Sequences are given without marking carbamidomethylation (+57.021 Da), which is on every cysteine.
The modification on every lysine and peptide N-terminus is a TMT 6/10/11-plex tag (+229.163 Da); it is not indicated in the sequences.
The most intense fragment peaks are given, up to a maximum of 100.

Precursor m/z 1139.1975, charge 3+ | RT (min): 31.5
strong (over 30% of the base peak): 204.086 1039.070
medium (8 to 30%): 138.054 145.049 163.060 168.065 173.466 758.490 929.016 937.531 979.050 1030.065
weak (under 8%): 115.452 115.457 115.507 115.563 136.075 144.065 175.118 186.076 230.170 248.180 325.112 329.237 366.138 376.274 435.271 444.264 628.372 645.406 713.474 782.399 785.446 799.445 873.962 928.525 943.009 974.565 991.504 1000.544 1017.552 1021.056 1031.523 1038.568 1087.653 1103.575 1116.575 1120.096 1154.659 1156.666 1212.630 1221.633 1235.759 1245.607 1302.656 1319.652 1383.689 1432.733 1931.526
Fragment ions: {"175.12": "y1 +R", "435.27": "y3 +FL", "645.41": "y5 +PL", "758.49": "y6 +I", "974.57": "y8 +TD", "1087.65": "y9 +L", "329.24": "b1 +V", "444.26": "b2 +D", "1116.58": "b8", "1212.63": "b9-NH3", "138.05": "HexNAc fragment", "144.07": "HexNAc fragment", "168.07": "HexNAc-2H2O", "186.08": "HexNAc-H2O", "204.09": "HexNAc", "366.14": "HexHexNAc", "937.53": "Y0^2", "1039.07": "Y1^2", "1221.63": "Y3^2", "1302.66": "Y4^2", "1383.69": "Y5^2", "230.17": "intact tag"}
Top hit: VDN(+1540.53)QTLTDIPLFLR selected as M+1
How sure: fairly confident, 90%
Mods: an N-glycan of composition HexNAc2Hex7 on N3
Chemical formula: C140[13C]4H237N22[15N]O70
Protein's organism: Chaetomium thermophilum
Precursor neutral mass: 3414.571 Da (M+1 peak)

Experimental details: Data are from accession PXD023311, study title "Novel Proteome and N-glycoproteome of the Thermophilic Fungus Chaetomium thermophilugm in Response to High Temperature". Source species: Thermochaetoides thermophila. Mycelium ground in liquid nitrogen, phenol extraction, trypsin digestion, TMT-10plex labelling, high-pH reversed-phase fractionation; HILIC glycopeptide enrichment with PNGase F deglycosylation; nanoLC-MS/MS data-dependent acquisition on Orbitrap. Recorded for this sample: strain: CGMCC 3.17990; material: mycelium; medium: CCM medium; time: 3 days growth; temperature: 30, 50 and 55 °C mixed in one TMT set; fraction: 9. Digestion: trypsin. Which instrument and fragmentation? Q Exactive Plus and HCD.